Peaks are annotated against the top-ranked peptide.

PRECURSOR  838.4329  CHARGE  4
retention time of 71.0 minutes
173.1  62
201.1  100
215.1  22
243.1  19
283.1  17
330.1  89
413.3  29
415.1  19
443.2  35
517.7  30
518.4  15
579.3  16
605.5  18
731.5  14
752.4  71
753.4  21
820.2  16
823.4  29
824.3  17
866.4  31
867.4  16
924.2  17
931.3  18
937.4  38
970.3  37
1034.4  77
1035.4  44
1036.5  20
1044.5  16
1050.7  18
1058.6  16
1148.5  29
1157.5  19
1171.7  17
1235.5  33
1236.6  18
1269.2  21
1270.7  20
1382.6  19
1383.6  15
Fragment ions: {"173.1": "a2", "201.1": "b2", "330.1": "b3", "413.3": "y3", "415.1": "a4", "443.2": "b4", "517.7": "y9^2", "752.4": "y6", "753.4": "y6+i", "820.2": "y14^2", "866.4": "y7", "867.4": "y7+i", "937.4": "y8", "970.3": "y25^3", "1034.4": "y9", "1035.4": "y9+i", "1058.6": "b18^2", "1148.5": "y10", "1235.5": "y11", "1236.6": "y11+i", "1269.2": "y21^2", "1382.6": "y12", "1383.6": "y12+i"}
Rank 1: AEEIVASNPEK[+42.0470]YLLLQQFSNPANPEIHEK - 0.80

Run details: The sample was digested using trypsin. How were the spectra acquired? On Orbitrap Fusion, using HCD. Fragment tolerance: 0.5 m/z.